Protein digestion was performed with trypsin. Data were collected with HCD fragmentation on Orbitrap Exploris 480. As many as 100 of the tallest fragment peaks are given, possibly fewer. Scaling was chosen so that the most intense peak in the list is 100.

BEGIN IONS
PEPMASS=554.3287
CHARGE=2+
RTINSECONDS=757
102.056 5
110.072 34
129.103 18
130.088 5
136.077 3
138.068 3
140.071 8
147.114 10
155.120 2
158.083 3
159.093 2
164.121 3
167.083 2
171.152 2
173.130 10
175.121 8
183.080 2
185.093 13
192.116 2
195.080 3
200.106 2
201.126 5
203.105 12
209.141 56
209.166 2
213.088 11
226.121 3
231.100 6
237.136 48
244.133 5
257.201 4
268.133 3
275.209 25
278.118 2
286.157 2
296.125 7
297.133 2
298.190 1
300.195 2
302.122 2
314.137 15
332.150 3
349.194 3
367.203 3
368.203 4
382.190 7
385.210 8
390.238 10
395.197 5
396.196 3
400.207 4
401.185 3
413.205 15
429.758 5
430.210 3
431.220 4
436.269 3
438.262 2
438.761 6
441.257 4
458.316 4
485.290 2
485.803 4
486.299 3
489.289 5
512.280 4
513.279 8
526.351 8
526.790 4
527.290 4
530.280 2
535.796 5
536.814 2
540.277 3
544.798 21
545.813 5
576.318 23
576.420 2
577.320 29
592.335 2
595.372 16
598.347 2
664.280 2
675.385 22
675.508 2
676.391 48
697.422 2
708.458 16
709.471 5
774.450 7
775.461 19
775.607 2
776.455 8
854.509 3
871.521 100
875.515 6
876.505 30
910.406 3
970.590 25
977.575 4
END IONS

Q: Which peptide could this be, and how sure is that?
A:
* HVYIHALVR [0.99]

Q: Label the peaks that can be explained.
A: 110.072 [imm(H)]; 136.077 [imm(Y)]; 175.121 [y1]; 209.141 [a2]; 237.136 [b2]; 298.190 [y5^2]; 382.190 [b3-H2O]; 400.207 [b3]; 436.269 [y7^2]; 458.316 [y4]; 485.290 [a4]; 485.803 [y8^2]; 513.279 [b4]; 545.813 [p-NH3^2]; 595.372 [y5]; 708.458 [y6]; 854.509 [y7-NH3]; 871.521 [y7]; 970.590 [y8]
Probably co-isolated: ETTVVWDKK [z=2] - 147.114 [y1]; 231.100 [b2]; 275.209 [y2]; 332.150 [b3]; 390.238 [y3]; 431.220 [b4]; 576.318 [y4]; 675.385 [y5]